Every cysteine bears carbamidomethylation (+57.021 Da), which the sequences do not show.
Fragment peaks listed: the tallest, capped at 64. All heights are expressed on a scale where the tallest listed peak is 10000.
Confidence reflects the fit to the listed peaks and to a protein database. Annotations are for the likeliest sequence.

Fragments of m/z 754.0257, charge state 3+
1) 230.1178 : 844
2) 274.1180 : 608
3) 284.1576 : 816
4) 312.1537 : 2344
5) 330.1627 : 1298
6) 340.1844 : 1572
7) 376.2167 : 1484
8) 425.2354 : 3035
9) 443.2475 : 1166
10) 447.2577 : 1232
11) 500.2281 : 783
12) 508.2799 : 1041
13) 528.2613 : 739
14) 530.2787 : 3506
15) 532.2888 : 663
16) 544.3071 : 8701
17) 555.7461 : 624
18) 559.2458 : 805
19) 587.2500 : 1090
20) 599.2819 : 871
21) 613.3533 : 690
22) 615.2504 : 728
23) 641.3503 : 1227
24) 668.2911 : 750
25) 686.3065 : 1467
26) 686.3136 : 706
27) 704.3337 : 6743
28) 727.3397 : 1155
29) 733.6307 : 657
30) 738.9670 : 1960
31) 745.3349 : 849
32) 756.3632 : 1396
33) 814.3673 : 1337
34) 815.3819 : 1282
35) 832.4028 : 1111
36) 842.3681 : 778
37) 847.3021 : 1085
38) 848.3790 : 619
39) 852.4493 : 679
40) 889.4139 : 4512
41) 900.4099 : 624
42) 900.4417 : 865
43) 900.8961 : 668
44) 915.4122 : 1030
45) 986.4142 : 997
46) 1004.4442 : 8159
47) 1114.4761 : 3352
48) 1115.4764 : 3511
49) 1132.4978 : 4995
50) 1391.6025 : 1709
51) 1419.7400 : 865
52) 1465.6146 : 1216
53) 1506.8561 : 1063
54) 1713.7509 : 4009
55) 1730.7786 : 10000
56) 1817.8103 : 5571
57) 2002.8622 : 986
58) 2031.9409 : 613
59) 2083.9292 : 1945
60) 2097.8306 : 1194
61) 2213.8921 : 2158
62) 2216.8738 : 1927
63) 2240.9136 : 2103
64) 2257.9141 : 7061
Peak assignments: 376.2167 is y3 +TQK, 447.2577 is y4 +A, 544.3071 is y5 +P, 704.3337 is y6 +C, 832.4028 is y7 +Q, 889.4139 is y8 +G, 1004.4442 is y9 +D, 1132.4978 is y10 +Q, 1391.6025 is y12 +CV, 1730.7786 is y15 +PEI, 1817.8103 is y16 +S, 2031.9409 is y18 +TL, 330.1627 is b3 +DIT, 443.2475 is b4 +L, 530.2787 is b5 +S, 1114.4761 is y10-18, 1115.4764 is y10-17, 1713.7509 is y15-17, 900.4099 is y16-18^2+, 900.8961 is y16-17^2+, 312.1537 is b3-18, 425.2354 is b4-18, 340.1844 is int. PEI, 599.2819 is int. PEICV, 727.3397 is int. PEICVQ
Assignment: DITLSPEICVQDGQCPATQK
Estimated confidence: 0.99
Mods: only the fixed ones
Error: +1.8 ppm
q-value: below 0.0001
From protein: Fibroin heavy chain-like isoform X1 (LOC113052619, A0A6P6KKF6)
Residues the ladder does not order: D1-I2, P6-I8, C9-V10, T18-K20

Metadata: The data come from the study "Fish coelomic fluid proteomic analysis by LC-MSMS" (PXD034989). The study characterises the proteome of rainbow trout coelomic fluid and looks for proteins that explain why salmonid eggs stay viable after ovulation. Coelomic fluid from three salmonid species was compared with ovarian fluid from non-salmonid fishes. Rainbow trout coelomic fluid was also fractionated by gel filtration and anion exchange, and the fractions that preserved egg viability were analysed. The digestion used trypsin. These spectra were measured on timsTOF Pro.